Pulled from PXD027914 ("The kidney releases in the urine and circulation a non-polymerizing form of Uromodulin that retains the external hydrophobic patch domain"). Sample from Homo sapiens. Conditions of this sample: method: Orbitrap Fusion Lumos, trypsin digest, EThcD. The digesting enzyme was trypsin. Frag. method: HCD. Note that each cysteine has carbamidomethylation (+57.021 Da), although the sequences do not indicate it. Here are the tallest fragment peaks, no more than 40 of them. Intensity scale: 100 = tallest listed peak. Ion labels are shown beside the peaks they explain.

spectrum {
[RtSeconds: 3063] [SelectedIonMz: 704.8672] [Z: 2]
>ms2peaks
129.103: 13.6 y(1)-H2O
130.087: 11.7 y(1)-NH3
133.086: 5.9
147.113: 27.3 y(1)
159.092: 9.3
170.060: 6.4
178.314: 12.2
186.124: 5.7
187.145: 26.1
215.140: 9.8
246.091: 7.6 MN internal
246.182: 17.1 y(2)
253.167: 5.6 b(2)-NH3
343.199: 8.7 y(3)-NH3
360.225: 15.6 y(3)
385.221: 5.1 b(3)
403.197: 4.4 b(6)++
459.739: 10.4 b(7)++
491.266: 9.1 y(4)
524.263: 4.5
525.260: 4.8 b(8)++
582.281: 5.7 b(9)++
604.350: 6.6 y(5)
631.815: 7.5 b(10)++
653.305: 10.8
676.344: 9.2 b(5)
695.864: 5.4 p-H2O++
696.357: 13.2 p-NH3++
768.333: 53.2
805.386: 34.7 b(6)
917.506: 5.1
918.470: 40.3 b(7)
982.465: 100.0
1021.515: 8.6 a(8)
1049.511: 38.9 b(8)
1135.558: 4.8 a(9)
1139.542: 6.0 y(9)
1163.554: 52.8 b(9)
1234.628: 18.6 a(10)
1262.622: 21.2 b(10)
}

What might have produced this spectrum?
LRDYQELMNVK, 99%

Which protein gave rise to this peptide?
Keratin, type II cytoskeletal 79 (KRT79, Q5XKE5), residues 426 to 436 (shared; other genes: 3).

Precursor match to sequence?
The error is +1.3 ppm, given a calculated m/z of 704.8663.